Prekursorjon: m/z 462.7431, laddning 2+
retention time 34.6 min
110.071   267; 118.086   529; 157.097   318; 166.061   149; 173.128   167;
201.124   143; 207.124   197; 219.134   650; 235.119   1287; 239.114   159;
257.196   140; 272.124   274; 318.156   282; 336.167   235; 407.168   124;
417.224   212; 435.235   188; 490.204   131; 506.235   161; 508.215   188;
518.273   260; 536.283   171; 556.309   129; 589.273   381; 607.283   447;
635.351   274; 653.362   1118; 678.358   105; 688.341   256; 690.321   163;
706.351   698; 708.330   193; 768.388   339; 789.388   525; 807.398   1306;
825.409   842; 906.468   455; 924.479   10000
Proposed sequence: VGDPHTVTV
Est. probability: 99%
Mods: none; Monoisotopic mass: 923.4712 Da; Error: +0.4 ppm; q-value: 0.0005; Precursor neutral mass: 923.472 Da; Stretches of unproven order: none
Ion assignments: 118.086 -> y1 | 219.134 -> y2 | 556.309 -> y5 | 653.362 -> y6 | 768.388 -> y7 | 825.409 -> y8 | 157.097 -> b2 | 272.124 -> b3 | 506.235 -> b5 | 607.283 -> b6 | 706.351 -> b7 | 807.398 -> b8 | 201.124 -> y2-H2O | 635.351 -> y6-H2O | 589.273 -> b6-H2O | 688.341 -> b7-H2O | 789.388 -> b8-H2O | 678.358 -> a7 | 924.479 -> prec | 318.156 -> PHT-H2O internal | 336.167 -> PHT internal | 407.168 -> GDPH internal | 435.235 -> PHTV internal | 536.283 -> PHTVT internal | 110.071 -> imm. H

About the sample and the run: The sample under study is from Homo sapiens. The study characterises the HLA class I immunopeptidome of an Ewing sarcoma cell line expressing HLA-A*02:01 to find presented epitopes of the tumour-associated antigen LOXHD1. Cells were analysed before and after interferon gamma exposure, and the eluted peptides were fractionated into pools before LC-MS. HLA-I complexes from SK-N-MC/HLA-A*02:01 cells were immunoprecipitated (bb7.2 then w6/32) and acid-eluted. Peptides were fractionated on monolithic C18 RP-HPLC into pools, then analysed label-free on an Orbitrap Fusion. Sample details: run type: fraction series; strain: SK-N-MC expressing HLA-A*02:01; material: cells; health: Ewing sarcoma; treatment: untreated; extract: HLA class I peptides (bb7.2 immunoprecipitation); fraction: 2. Was there a digestion step? No, the peptides were measured without protease treatment. The measurements were made on Orbitrap Fusion.